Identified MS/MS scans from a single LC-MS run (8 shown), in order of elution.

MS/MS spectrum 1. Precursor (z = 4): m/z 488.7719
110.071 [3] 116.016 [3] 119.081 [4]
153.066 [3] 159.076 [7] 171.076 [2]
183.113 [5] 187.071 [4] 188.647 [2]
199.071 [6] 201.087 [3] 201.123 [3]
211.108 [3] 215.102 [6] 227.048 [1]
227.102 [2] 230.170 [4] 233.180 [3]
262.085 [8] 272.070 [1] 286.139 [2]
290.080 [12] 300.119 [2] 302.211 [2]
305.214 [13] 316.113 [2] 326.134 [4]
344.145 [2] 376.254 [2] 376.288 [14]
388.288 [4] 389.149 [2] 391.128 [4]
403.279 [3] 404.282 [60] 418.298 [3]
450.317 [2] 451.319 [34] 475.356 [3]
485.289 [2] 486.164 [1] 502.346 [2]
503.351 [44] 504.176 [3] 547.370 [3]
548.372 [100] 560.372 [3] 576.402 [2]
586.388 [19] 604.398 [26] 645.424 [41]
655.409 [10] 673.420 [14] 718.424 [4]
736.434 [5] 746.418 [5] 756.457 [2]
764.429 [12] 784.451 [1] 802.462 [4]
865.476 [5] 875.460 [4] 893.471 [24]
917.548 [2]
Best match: [+304.2071]-VVTC[+57.0215]EVDAEPPK[+304.2071] (confidence 99%)
Mods: a TMTpro tag on the N-terminus, carbamidomethylation on C4 and a TMTpro tag on K12
Peak annotations: 159.076 (DA-CO internal), 183.113 (VT-H2O internal), 187.071 (DA internal), 201.087 (AE internal), 201.123 (VT internal), 215.102 (VD internal), 227.102 (EP internal), 262.085 (TC[+57.0215] internal), 272.070 (C[+57.0215]E-H2O internal), 286.139 (VDA internal), 290.080 (C[+57.0215]E internal), 305.214 (tag ion), 316.113 (DAE internal), 326.134 (EVD-H2O internal), 344.145 (EVD internal), 376.288 (a1), 389.149 (C[+57.0215]EV internal), 391.128 (TC[+57.0215]E internal), 404.282 (b1), 451.319 (y1), 475.356 (a2), 503.351 (b2), 504.176 (C[+57.0215]EVD internal), 548.372 (y2), 576.402 (a3), 586.388 (b3-H2O), 604.398 (b3), 645.424 (y3), 736.434 (a4), 746.418 (b4-H2O), 756.457 (y4-H2O), 764.429 (b4), 865.476 (a5), 875.460 (b5-H2O), 893.471 (b5)

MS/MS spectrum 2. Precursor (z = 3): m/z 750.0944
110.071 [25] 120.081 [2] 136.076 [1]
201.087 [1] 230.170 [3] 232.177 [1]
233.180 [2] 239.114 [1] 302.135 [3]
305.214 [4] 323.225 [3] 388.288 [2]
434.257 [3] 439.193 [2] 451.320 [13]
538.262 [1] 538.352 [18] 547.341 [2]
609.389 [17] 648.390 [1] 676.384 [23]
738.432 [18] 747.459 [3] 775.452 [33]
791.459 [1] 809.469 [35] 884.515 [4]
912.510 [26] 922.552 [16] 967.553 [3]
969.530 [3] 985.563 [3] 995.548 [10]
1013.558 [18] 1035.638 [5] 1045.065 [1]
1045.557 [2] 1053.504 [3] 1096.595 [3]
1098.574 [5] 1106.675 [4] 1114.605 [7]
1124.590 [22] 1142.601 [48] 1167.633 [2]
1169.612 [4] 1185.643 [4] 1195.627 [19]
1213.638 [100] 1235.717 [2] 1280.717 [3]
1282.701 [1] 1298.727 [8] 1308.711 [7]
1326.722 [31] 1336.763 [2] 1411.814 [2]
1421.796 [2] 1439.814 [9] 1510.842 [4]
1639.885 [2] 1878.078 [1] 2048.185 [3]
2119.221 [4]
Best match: [+304.2071]-ELEVHTEALIAEASK[+304.2071] (confidence 99%)
Mods: a TMTpro tag on the N-terminus and a TMTpro tag on K15
Organism: Rattus norvegicus
Peak annotations: 110.071 (imm. H), 201.087 (EA internal), 239.114 (HT internal), 302.135 (TEA internal), 305.214 (tag ion), 434.257 (b1), 439.193 (HTEA internal), 451.320 (y1), 538.352 (y2), 547.341 (b2), 609.389 (y3), 648.390 (a3), 676.384 (b3), 738.432 (y4), 747.459 (a4), 775.452 (b4), 791.459 (y5-H2O), 809.469 (y5), 884.515 (a5), 912.510 (b5), 922.552 (y6), 985.563 (a6), 995.548 (b6-H2O), 1013.558 (b6), 1035.638 (y7), 1106.675 (y8), 1114.605 (a7), 1124.590 (b7-H2O), 1142.601 (b7), 1185.643 (a8), 1195.627 (b8-H2O), 1213.638 (b8), 1235.717 (y9), 1298.727 (a9), 1308.711 (b9-H2O), 1326.722 (b9), 1336.763 (y10), 1411.814 (a10), 1421.796 (b10-H2O), 1439.814 (b10), 1510.842 (b11), 1639.885 (b12)

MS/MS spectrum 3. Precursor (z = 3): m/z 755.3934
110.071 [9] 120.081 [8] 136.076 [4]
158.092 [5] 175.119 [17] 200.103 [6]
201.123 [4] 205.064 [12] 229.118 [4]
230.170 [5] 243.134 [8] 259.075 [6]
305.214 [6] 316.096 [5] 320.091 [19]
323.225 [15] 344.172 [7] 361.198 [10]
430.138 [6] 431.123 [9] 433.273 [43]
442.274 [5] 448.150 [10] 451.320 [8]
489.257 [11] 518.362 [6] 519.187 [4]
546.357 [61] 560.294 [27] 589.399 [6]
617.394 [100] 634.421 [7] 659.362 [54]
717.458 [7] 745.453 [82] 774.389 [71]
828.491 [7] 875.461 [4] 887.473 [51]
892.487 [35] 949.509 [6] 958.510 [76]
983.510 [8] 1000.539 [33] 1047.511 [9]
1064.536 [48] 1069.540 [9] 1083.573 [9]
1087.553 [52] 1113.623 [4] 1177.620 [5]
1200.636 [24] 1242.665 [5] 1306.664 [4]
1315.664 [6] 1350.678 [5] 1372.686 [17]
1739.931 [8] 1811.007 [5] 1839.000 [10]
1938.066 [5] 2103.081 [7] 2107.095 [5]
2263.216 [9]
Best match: [+304.2071]-QLAQM[+15.9949]GDLEAIDVAQWR (confidence 99%)
Mods: a TMTpro tag on the N-terminus and oxidation on M5
Organism: Rattus norvegicus
Peak annotations: 158.092 (y1-NH3), 175.119 (y1), 200.103 (AQ internal), 201.123 (DL-CO internal), 205.064 (M[+15.9949]G internal), 229.118 (DL internal), 243.134 (LE internal), 305.214 (tag ion), 320.091 (M[+15.9949]GD internal), 344.172 (y2-NH3), 361.198 (y2), 433.273 (b1), 448.150 (QM[+15.9949]GD internal), 489.257 (y3), 518.362 (a2), 546.357 (b2), 560.294 (y4), 589.399 (a3), 617.394 (b3), 659.362 (y5), 717.458 (a4), 745.453 (b4), 774.389 (y6), 828.491 (b5-CH4SO), 875.461 (b5-NH3), 887.473 (y7), 892.487 (b5), 949.509 (b6), 958.510 (y8), 1000.539 (b7-CH4SO), 1047.511 (b7-NH3), 1064.536 (b7), 1069.540 (y9-H2O), 1087.553 (y9), 1113.623 (b8-CH4SO), 1177.620 (b8), 1200.636 (y10), 1242.665 (b9-CH4SO), 1306.664 (b9), 1315.664 (y11), 1372.686 (y12)

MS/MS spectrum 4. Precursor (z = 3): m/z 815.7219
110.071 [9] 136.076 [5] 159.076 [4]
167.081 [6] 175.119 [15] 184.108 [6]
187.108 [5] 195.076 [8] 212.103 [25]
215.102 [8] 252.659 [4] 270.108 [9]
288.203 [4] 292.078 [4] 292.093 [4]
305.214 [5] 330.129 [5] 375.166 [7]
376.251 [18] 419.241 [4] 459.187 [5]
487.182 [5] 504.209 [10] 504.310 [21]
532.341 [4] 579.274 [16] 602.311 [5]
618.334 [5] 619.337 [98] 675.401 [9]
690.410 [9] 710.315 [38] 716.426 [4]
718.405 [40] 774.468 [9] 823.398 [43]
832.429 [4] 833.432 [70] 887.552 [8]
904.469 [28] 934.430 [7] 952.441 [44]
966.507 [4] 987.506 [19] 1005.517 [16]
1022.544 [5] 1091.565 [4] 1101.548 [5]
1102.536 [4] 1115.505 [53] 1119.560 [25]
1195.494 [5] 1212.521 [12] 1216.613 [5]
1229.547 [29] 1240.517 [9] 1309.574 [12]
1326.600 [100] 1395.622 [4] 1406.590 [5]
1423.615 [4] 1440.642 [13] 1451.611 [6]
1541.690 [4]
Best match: [+304.2071]-AQDVDATNPNYEIMC[+57.0215]MIR (confidence 99%)
Mods: a TMTpro tag on the N-terminus and carbamidomethylation on C15
Peak annotations: 136.076 (imm. Y), 175.119 (y1), 184.108 (NP-CO internal), 187.108 (DV-CO internal), 212.103 (NP internal), 215.102 (DV internal), 288.203 (y2), 292.078 (MC[+57.0215] internal), 305.214 (tag ion), 330.129 (DVD internal), 375.166 (PNY internal), 376.251 (b1), 419.241 (y3), 504.209 (PNYE internal), 504.310 (b2), 579.274 (y4), 602.311 (b3-NH3), 619.337 (b3), 690.410 (a4), 710.315 (y5), 718.405 (b4), 823.398 (y6), 833.432 (b5), 904.469 (b6), 934.430 (y7-H2O), 952.441 (y7), 987.506 (b7-H2O), 1005.517 (b7), 1091.565 (a8), 1101.548 (b8-H2O), 1102.536 (b8-NH3), 1115.505 (y8), 1119.560 (b8), 1212.521 (y9-NH3), 1216.613 (b9), 1229.547 (y9), 1309.574 (y10-NH3), 1326.600 (y10), 1423.615 (y11-NH3), 1440.642 (y11), 1541.690 (y12)

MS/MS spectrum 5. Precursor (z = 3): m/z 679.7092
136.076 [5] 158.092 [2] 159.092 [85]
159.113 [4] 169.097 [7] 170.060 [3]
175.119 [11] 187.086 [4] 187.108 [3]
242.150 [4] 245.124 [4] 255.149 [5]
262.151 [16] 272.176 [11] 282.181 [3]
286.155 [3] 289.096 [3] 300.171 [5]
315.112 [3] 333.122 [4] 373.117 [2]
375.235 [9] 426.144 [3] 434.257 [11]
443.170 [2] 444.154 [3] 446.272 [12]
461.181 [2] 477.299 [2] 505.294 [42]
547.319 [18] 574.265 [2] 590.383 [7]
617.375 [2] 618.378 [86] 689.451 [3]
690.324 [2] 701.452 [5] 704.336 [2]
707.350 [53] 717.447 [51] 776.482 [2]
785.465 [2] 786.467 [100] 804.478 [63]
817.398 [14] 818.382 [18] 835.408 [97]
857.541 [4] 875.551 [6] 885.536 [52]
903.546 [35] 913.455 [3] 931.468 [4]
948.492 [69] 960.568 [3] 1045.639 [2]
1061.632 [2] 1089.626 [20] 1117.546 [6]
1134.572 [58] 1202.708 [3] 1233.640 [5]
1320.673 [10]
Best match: [+304.2071]-EALVSVWLQC[+57.0215]TAISR (confidence 99%)
Mods: a TMTpro tag on the N-terminus and carbamidomethylation on C10
Organism: Rattus norvegicus
Peak annotations: 158.092 (y1-NH3), 159.092 (imm. W), 159.113 (VS-CO internal), 169.097 (VS-H2O internal), 175.119 (y1), 187.108 (VS internal), 242.150 (LQ internal), 245.124 (y2-NH3), 262.151 (y2), 272.176 (WL-CO internal), 286.155 (VW internal), 289.096 (QC[+57.0215] internal), 300.171 (WL internal), 315.112 (C[+57.0215]TA-H2O internal), 333.122 (C[+57.0215]TA internal), 375.235 (y3), 434.257 (b1), 446.272 (y4), 461.181 (QC[+57.0215]TA internal), 477.299 (a2), 505.294 (b2), 547.319 (y5), 590.383 (a3), 618.378 (b3), 689.451 (a4), 690.324 (y6-NH3), 707.350 (y6), 717.447 (b4), 776.482 (a5), 786.467 (b5-H2O), 804.478 (b5), 817.398 (y7-H2O), 818.382 (y7-NH3), 835.408 (y7), 875.551 (a6), 885.536 (b6-H2O), 903.546 (b6), 931.468 (y8-NH3), 948.492 (y8), 1061.632 (a7), 1089.626 (b7), 1117.546 (y9-NH3), 1134.572 (y9), 1202.708 (b8), 1233.640 (y10), 1320.673 (y11)

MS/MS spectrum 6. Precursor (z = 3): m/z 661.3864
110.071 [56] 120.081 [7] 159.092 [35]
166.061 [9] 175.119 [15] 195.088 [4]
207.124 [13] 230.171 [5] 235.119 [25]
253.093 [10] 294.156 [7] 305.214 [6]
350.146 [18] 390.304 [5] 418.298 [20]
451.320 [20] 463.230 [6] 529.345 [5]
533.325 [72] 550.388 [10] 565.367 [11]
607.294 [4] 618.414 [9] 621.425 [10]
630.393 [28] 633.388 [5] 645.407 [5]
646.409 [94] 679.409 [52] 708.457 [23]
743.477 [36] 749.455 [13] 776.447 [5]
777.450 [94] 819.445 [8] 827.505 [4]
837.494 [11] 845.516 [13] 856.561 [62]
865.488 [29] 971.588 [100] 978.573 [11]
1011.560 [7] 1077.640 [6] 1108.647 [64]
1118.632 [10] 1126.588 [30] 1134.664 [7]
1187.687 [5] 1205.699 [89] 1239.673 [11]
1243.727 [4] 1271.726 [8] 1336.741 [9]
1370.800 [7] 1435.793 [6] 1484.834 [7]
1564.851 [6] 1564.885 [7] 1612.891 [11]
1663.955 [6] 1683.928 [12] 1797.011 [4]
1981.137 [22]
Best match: [+304.2071]-IDLMPHDLITQLLR (confidence 99%)
Mods: a TMTpro tag on the N-terminus
Peak annotations: 110.071 (imm. H), 175.119 (y1), 207.124 (PH-CO internal), 235.119 (PH internal), 253.093 (HD internal), 305.214 (tag ion), 350.146 (PHD internal), 390.304 (a1), 418.298 (b1), 463.230 (PHDL internal), 529.345 (y4), 533.325 (b2), 618.414 (a3), 630.393 (y5), 646.409 (b3), 743.477 (y6), 749.455 (a4), 777.450 (b4), 856.561 (y7), 971.588 (y8), 1011.560 (b6), 1108.647 (y9), 1126.588 (b7), 1187.687 (y10-H2O), 1205.699 (y10), 1239.673 (b8), 1336.741 (y11), 1435.793 (b10-H2O), 1564.851 (y13)

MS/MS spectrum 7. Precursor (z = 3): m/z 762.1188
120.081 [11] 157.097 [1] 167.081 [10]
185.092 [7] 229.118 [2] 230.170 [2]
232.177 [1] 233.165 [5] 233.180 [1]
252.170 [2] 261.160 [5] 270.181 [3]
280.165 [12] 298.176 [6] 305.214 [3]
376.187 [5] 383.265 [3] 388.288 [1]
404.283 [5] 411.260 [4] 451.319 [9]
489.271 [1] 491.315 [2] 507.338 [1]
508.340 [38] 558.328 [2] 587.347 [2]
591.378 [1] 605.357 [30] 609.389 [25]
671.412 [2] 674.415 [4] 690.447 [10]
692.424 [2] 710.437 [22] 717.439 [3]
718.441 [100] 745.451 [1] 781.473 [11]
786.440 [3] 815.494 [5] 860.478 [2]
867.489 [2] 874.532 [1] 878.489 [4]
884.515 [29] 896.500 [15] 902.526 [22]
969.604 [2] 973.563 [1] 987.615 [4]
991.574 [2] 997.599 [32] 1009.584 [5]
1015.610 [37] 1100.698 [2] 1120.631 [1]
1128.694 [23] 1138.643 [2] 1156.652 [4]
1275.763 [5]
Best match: [+304.2071]-VSNIPSLIFLDATTGK[+304.2071] (confidence 99%)
Mods: a TMTpro tag on the N-terminus and a TMTpro tag on K16
Organism: Rattus norvegicus
Peak annotations: 120.081 (imm. F), 157.097 (PS-CO internal), 167.081 (PS-H2O internal), 185.092 (PS internal), 229.118 (LD internal), 233.165 (IF-CO internal), 261.160 (IF internal), 280.165 (IPS-H2O internal), 298.176 (IPS internal), 305.214 (tag ion), 376.187 (FLD internal), 404.283 (b1), 411.260 (IPSL internal), 451.319 (y1), 489.271 (IFLD internal), 491.315 (b2), 508.340 (y2), 558.328 (PSLIF internal), 587.347 (b3-H2O), 591.378 (y3-H2O), 605.357 (b3), 609.389 (y3), 671.412 (PSLIFL internal), 690.447 (a4), 692.424 (y4-H2O), 710.437 (y4), 718.441 (b4), 781.473 (y5), 815.494 (b5), 874.532 (a6), 878.489 (y6-H2O), 884.515 (b6-H2O), 896.500 (y6), 902.526 (b6), 987.615 (a7), 991.574 (y7-H2O), 997.599 (b7-H2O), 1009.584 (y7), 1015.610 (b7), 1100.698 (a8), 1128.694 (b8), 1138.643 (y8-H2O), 1156.652 (y8), 1275.763 (b9)

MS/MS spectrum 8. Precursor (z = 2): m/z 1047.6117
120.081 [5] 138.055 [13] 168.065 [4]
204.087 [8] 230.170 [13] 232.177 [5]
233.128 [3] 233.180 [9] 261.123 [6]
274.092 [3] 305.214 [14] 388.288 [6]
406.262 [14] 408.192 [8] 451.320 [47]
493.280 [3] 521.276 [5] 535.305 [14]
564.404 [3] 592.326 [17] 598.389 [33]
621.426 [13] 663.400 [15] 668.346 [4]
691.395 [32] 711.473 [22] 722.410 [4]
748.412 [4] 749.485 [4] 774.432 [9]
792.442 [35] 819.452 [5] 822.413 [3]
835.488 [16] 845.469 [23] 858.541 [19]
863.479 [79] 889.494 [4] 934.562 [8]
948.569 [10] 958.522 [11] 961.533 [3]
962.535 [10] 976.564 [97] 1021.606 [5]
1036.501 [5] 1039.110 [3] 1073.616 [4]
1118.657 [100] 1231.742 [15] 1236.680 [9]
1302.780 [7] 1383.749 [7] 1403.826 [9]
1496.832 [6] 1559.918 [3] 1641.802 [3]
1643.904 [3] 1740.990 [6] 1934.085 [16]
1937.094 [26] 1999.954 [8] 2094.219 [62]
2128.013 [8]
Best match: [+304.2071]-TEGVTALPYFLFK[+304.2071] (confidence 99%)
Mods: a TMTpro tag on the N-terminus and a TMTpro tag on K13
Organism: Rattus norvegicus
Peak annotations: 120.081 (imm. F), 233.128 (PY-CO internal), 261.123 (PY internal), 305.214 (tag ion), 406.262 (b1), 408.192 (PYF internal), 451.320 (y1), 521.276 (LPYF internal), 535.305 (b2), 592.326 (b3), 598.389 (y2), 663.400 (a4), 668.346 (PYFLF internal), 691.395 (b4), 711.473 (y3), 774.432 (b5-H2O), 792.442 (b5), 835.488 (a6), 845.469 (b6-H2O), 858.541 (y4), 863.479 (b6), 948.569 (a7), 976.564 (b7), 1021.606 (y5), 1073.616 (b8), 1118.657 (y6), 1231.742 (y7), 1236.680 (b9), 1302.780 (y8), 1383.749 (b10), 1403.826 (y9), 1496.832 (b11), 1559.918 (y11), 1643.904 (b12), 2094.219 (precursor)

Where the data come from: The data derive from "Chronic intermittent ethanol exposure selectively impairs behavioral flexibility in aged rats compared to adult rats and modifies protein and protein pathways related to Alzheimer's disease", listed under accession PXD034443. Sample from Rattus norvegicus. Sample details: material: hippocampus; time: aged (70 weeks old at start); tmt mix: ethanol gavage and water gavage rats; fraction: 19. Enzymatic digestion was performed using trypsin. These spectra were measured on Q Exactive HF.